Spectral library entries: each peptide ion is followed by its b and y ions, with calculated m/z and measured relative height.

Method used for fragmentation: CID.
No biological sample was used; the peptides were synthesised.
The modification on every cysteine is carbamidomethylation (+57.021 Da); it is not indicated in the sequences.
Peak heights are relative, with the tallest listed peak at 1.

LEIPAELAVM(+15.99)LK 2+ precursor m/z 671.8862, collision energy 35
243.13/0.24 <b2+>
260.20/0.01 <y2+>
356.22/0.15 <b3+>
407.23/0.04 <y3+>
410.24/0.01 <y7++>
453.27/0.01 <b4+>
494.28/0.32 <y9++>
506.30/0.06 <y4+>
524.31/0.01 <b5+>
550.82/0.37 <y10++>
577.34/0.06 <y5+>
615.34/0.01 <y11++>
653.35/0.05 <b6+>
690.42/0.05 <y6+>
766.43/0.04 <b7+>
819.46/0.03 <y7+>
837.47/0.04 <b8+>
890.50/0.03 <y8+>
936.54/0.03 <b9+>
987.55/1.00 <y9+>
1083.58/0.01 <b10+>
1100.64/0.10 <y10+>
1196.66/0.01 <b11+>
1229.68/0.01 <y11+>

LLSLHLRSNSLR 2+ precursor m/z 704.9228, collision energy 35
227.18/0.07 <b2+>
288.20/0.10 <y2+>
314.21/0.11 <b3+>
339.22/0.09 <b6++>
375.24/0.07 <y3+>
417.27/0.05 <b7++>
423.25/0.04 <y7++>
427.29/0.11 <b4+>
489.28/0.08 <y4+>
491.78/0.14 <y8++>
517.81/0.12 <b9++>
548.32/0.21 <y9++>
561.32/0.25 <b10++>
564.35/0.33 <b5+>
576.31/0.64 <y5+>
591.84/0.26 <y10++>
617.87/0.28 <b11++>
648.38/0.32 <y11++>
677.43/1.00 <b6+>
732.41/0.09 <y6+>
833.54/0.22 <b7+>
845.50/0.07 <y7+>
920.57/0.07 <b8+>
982.55/0.11 <y8+>
1034.61/0.14 <b9+>
1095.64/0.05 <y9+>
1121.64/0.12 <b10+>
1182.67/0.02 <y10+>
1234.73/0.60 <b11+>

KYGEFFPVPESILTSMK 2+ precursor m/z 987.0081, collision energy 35
278.15/0.01 <y2+>
292.17/0.01 <b2+>
349.19/0.01 <b3+>
365.19/0.03 <y3+>
466.23/0.05 <y4+>
478.23/0.03 <b4+>
503.27/0.01 <y9++>
533.27/0.01 <b9++>
579.32/0.06 <y5+>
601.33/0.01 <y11++>
625.30/0.10 <b5+>
641.31/0.02 <b11++>
674.86/0.03 <y12++>
692.40/0.03 <y6+>
748.40/0.01 <y13++>
754.40/0.08 <b13++>
772.37/0.37 <b6+>
779.43/0.08 <y7+>
804.92/0.02 <b14++>
841.43/0.05 <y15++>
848.44/0.01 <b15++>
869.42/0.03 <b7+>
908.48/0.03 <y8+>
922.96/0.04 <y16++>
968.49/0.30 <b8+>
1005.53/0.42 <y9+>
1065.54/0.01 <b9+>
1104.60/0.04 <y10+>
1194.58/0.05 <b10+>
1201.65/1.00 <y11+>
1281.61/0.02 <b11+>
1348.72/0.26 <y12+>
1394.70/0.05 <b12+>
1495.79/0.12 <y13+>
1507.78/0.05 <b13+>
1608.83/0.03 <b14+>
1624.83/0.01 <y14+>
1681.85/0.06 <y15+>
1695.86/0.02 <b15+>
1826.90/0.02 <b16+>
1844.91/0.02 <y16+>

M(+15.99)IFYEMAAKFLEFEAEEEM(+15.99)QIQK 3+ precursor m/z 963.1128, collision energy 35
275.17/0.03 <y2+>
332.18/0.03 <y5++>
388.26/0.20 <y3+>
396.70/0.01 <y6++>
461.22/0.02 <y7++>
516.31/0.32 <y4+>
551.26/0.06 <b9++>
561.26/0.07 <y9++>
571.26/0.16 <b4+>
625.78/0.17 <y10++>
663.35/0.39 <y5+>
681.34/0.18 <b11++>
699.32/0.27 <y11++>
700.30/0.08 <b5+>
745.86/0.25 <b12++>
763.84/0.15 <y12++>
792.39/0.66 <y6+>
819.39/0.68 <b13++>
820.38/0.45 <y13++>
831.34/0.33 <b6+>
883.91/0.40 <b14++>
902.38/0.38 <b7+>
919.43/0.86 <b15++>
921.43/1.00 <y7+>
973.42/0.20 <b8+>
983.95/0.11 <b16++>
993.48/0.03 <y16++>
1029.00/0.15 <y17++>
1048.47/0.16 <b17++>
1050.48/0.47 <y8+>
1094.52/0.19 <y18++>
1101.51/0.13 <b9+>
1112.99/0.19 <b18++>
1121.51/0.50 <y9+>
1159.04/0.07 <y19++>
1186.51/0.36 <b19++>
1240.57/0.12 <y20++>
1248.58/0.14 <b10+>
1250.54/0.63 <b20++>
1250.56/0.63 <y10+>
1307.08/0.65 <b21++>
1314.11/0.77 <y21++>
1361.66/0.42 <b11+>
1370.65/0.29 <y22++>
1371.11/0.29 <b22++>
1397.63/0.08 <y11+>
1490.71/0.23 <b12+>
1526.67/0.03 <y12+>
1637.77/0.15 <b13+>
1639.75/0.17 <y13+>
1766.82/0.12 <b14+>
1837.85/0.02 <b15+>
1966.90/0.02 <b16+>

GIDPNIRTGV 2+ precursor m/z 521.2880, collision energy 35
171.11/0.11 <b2+>
175.11/0.01 <y2+>
273.17/0.01 <y5++>
276.16/0.04 <y3+>
286.14/0.28 <b3+>
330.20/0.01 <y6++>
378.72/0.77 <y7++>
383.19/0.01 <b4+>
432.26/0.21 <y4+>
434.24/0.01 <b8++>
436.24/1.00 <y8++>
462.75/0.11 <b9++>
492.78/0.01 <y9++>
497.24/0.02 <b5+>
545.34/0.05 <y5+>
610.32/0.13 <b6+>
659.38/0.05 <y6+>
756.44/0.73 <y7+>
766.42/0.07 <b7+>
867.47/0.03 <b8+>
871.46/0.39 <y8+>
924.49/0.01 <b9+>